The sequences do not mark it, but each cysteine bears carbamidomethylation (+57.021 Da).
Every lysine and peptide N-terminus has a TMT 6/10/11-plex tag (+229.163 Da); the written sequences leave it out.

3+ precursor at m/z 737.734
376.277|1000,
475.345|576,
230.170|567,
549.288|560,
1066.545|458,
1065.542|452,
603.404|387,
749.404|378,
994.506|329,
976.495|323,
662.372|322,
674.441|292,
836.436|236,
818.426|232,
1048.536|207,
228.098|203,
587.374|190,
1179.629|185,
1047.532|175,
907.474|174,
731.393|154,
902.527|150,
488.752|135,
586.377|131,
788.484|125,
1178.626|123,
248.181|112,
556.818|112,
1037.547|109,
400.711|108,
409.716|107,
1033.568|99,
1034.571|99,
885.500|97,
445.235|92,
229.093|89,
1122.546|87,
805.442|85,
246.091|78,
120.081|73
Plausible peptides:
1. FGDLSSASAIMNNAQVK (almost certain)
Share of listed intensity explained: 85%
Bond coverage: 14 of 16
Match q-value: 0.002
Measured neutral mass: 2210.180 Da
Residues the ladder does not order: F1-D3
Assignments: 376.277 (y1), 475.345 (y2), 230.170 (intact tag), 549.288 (b3), 1066.545 (b9+i), 1065.542 (b9), 603.404 (y3), 749.404 (b5), 994.506 (b8), 976.495 (b8-H2O), 662.372 (b4), 674.441 (y4), 836.436 (b6), 818.426 (b6-H2O), 1048.536 (b9-H2O+i), 1047.532 (b9-H2O), 907.474 (b7), 731.393 (b5-H2O), 902.527 (y6), 586.377 (y3-NH3), 788.484 (y5), 1178.626 (b10), 1037.547 (a9), 1033.568 (y7), 1034.571 (y7+i), 885.500 (y6-NH3), 229.093 (int(NN)), 246.091 (int(MN)), 120.081 (imm F)

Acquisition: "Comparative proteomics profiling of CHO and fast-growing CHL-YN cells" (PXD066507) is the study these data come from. Sampled organism(s): Cricetulus griseus. Protein digestion was performed with trypsin. Instrument: Orbitrap Fusion Lumos, HCD.